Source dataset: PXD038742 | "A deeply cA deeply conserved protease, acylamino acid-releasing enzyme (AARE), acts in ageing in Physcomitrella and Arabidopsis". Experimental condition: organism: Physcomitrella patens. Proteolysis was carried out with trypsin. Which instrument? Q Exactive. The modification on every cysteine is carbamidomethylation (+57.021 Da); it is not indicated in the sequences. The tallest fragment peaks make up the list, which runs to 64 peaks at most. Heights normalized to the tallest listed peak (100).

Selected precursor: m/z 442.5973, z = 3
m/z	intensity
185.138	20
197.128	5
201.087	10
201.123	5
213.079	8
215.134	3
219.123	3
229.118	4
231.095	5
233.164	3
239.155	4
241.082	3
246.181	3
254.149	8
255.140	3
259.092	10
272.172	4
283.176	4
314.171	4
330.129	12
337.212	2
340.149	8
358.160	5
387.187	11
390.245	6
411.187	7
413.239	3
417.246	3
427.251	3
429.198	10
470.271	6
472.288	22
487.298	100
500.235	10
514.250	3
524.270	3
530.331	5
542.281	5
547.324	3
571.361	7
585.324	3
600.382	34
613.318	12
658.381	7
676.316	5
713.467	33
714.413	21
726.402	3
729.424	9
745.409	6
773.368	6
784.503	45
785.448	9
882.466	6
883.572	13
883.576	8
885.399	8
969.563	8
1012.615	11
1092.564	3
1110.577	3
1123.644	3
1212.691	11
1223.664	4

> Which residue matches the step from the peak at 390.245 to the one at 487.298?
The two peaks differ by 97.053; this matches proline (P), residue mass 97.053.

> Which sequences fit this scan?
IAEEVAIIPSKR
Match confidence: 99%

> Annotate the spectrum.
- internal AE, 201.087
- internal EV-CO, 201.123
- internal EV, 229.118
- internal EE-H2O, 241.082
- internal EE, 259.092
- b3, 314.171
- internal AEE, 330.129
- internal EEV-H2O, 340.149
- internal EEV, 358.160
- y3, 390.245
- internal EVAI, 413.239
- internal AEEV, 429.198
- y4-NH3, 470.271
- y4, 487.298
- b5-H2O, 524.270
- b5, 542.281
- a6, 585.324
- y5, 600.382
- b6, 613.318
- y6, 713.467
- b7, 726.402
- y7, 784.503
- y8, 883.572
- y9, 1012.615
- y10-H2O, 1123.644
- y11, 1212.691
Probably co-isolated: VIDLHSPSEVVK, charge 3, m/z 441.58; its peaks: y2 246.181, y7 745.409, y8 882.466, y10 1110.577, y11 1223.664